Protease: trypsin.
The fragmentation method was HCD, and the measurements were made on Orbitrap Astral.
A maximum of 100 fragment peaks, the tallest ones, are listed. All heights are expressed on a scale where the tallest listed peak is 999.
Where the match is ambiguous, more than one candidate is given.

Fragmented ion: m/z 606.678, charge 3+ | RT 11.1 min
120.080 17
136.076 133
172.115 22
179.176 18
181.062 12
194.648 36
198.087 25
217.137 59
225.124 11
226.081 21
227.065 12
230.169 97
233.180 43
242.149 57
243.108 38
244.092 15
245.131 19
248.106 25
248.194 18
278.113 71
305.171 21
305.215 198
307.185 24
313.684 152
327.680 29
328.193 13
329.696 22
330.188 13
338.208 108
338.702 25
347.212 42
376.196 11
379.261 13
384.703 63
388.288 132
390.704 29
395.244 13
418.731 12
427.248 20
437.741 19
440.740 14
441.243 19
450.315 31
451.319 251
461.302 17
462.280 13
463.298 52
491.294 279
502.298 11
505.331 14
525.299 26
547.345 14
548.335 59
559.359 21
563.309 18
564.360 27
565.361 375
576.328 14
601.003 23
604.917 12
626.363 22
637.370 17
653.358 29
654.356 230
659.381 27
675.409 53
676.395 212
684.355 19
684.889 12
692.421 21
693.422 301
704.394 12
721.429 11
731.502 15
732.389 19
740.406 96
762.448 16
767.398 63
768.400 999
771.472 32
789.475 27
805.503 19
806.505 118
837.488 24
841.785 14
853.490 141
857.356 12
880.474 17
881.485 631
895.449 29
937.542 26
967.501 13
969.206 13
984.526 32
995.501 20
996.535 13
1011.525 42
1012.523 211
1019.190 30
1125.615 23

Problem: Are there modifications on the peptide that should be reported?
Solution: Yes, specifically a TMTpro tag on the N-terminus and a TMTpro tag on K9.

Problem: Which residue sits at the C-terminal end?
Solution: Lysine, K.

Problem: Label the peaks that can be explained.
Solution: y_1 +K(tmtpro) = 451.319 | y_2 +N = 565.361 | y_3 +Q = 693.422 | y_3++ = 347.212 | y_4 +I = 806.505 | y_5 +M = 937.542 | b_1 +(tmtpro)-W = 491.294 | b_2 +Y = 654.356 | b_3 +N = 768.400 | b_4 +L = 881.485 | b_5 +M = 1012.523 | b_6 +I = 1125.615 | y_2-NH3 = 548.335 | y_3-H2O = 675.409 | y_3-NH3 = 676.395 | y_3-NH3++ = 338.702 | y_4-NH3 = 789.475 | y_4-NH3++ = 395.244 | b_5-NH3 = 995.501 | a_1 = 463.298 | a_2 = 626.363 | a_3 = 740.406 | a_4 = 853.490 | a_5 = 984.526 | prec-NH3+++ = 601.003 | int(LM-CO) = 217.137 | int(IQ) = 242.149 | int(QN) = 243.108 | int(LM) = 245.131 | int(YN) = 278.113 | imm Y = 136.076 | intact tag = 305.215

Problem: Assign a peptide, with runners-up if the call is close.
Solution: (tmtpro)-WYNLMIQNK(tmtpro)
Est. probability: 0.99

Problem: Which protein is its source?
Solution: Succinate-semialdehyde dehydrogenase, mitochondrial (ALDH5A1, P51649), residues 127 to 135.

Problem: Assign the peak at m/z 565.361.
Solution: The ion at m/z 565.361 is y_2, corresponding to the last 2 residues (NK), charge 1+.